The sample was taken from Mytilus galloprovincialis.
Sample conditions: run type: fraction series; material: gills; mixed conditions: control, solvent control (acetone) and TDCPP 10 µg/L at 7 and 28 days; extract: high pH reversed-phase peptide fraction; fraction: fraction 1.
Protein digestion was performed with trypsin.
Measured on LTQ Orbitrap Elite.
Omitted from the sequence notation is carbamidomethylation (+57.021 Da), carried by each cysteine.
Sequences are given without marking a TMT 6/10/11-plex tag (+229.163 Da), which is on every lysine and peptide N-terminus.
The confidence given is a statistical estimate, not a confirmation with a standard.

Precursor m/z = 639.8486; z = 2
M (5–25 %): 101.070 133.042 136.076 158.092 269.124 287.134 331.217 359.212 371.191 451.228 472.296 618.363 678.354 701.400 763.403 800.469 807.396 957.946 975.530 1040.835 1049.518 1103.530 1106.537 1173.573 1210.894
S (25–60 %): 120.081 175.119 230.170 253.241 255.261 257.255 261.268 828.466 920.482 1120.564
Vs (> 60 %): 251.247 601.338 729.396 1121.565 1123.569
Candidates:
1) ELEQVFER - 99%
Error: +0.6 ppm
Bonds covered: 7 of 7
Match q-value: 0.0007
From protein: MICOS complex subunit MIC60 (MGAL_10B032260, A0A8B6F587)
Taxon: Mytilus galloprovincialis
Peak identities:
m/z 101.070: immonium Q
m/z 120.081: immonium F
m/z 158.092: y1-NH3
m/z 175.119: y1
m/z 230.170: whole tag
m/z 287.134: y2-NH3
m/z 331.217: a1
m/z 359.212: b1
m/z 371.191: int. LEQ
m/z 451.228: y3
m/z 472.296: b2
m/z 601.338: b3
m/z 678.354: y5
m/z 701.400: a4
m/z 729.396: b4
m/z 800.469: a5
m/z 807.396: y6
m/z 828.466: b5
m/z 920.482: y7
m/z 975.530: b6